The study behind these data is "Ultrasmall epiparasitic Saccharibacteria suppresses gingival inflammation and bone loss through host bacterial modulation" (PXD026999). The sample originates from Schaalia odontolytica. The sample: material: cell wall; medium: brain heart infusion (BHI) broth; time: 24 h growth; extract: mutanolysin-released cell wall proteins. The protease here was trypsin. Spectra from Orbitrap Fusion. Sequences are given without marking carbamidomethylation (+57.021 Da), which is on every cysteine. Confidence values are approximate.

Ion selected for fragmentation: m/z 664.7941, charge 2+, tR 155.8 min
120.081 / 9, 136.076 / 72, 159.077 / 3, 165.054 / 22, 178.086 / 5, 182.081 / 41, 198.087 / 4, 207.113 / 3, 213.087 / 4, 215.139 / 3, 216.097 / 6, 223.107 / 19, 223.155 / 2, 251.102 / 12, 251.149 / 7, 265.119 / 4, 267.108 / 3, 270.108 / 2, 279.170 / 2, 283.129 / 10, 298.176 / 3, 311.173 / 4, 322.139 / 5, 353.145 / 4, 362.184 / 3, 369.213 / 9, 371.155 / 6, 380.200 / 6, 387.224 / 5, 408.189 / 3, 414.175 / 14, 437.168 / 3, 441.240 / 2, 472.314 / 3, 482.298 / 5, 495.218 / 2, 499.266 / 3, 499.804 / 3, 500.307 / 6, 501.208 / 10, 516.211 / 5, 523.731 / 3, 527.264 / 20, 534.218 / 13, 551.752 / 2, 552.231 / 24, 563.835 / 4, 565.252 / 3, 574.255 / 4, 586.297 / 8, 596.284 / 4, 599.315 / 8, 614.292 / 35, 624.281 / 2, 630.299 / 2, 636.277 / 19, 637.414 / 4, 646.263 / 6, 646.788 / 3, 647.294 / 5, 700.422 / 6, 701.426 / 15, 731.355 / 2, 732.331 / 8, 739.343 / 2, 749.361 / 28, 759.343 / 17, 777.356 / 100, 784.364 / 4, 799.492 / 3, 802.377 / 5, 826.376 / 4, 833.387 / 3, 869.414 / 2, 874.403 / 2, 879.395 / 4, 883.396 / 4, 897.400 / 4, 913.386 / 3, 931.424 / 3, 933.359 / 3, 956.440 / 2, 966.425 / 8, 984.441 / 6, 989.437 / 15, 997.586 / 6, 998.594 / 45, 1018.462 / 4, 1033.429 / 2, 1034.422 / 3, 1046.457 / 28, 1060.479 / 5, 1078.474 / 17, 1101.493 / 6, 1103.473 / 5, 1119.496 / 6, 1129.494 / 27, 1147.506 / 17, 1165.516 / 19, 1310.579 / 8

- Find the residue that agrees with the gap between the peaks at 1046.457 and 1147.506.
  The separation is 101.049, consistent with threonine (T) at residue mass 101.048.

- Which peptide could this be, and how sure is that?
  YSFEHLPDGTY (0.99)

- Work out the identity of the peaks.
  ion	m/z
b6	777.356
imm Y	136.076
y1	182.081
b9	1046.457
a6	749.361
b10-H2O	1129.494
y5	552.231
int FEHL	527.264
a2	223.107
y10	1165.516
y9	1078.474
b6-H2O	759.343
b10	1147.506
b8	989.437
int FEH	414.175
y5-H2O	534.218
b2	251.102
y2	283.129
int SFEH	501.208
imm F	120.081
int HL	251.149
b5-H2O	646.263
int PDGT	371.155
y3-H2O	322.139
y9-H2O	1060.479
y7	802.377
y2-H2O	265.119
b10(2+)	574.255
a9	1018.462
int PD	213.087
y7-H2O	784.364
y8	931.424
int GT	159.077
y4-H2O	437.168
b10-H2O(2+)	565.252
b9(2+)	523.731
int EH	267.108
int PDG	270.108
b7	874.403
int HL-CO	223.155
b8(2+)	495.218

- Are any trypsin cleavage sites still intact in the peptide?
  No, none.

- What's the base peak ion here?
  m/z 777.356 is labelled b6, which refers to the first 6 residues (YSFEHL), charge 1+.

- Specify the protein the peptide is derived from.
  TonB-dependent receptor (APY09_02705, A0A0V8RZD2), residues 1747 to 1757 (shared; other genes: 2).

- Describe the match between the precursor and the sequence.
  The m/z should be 664.7933 in theory, so the error is +1.2 ppm.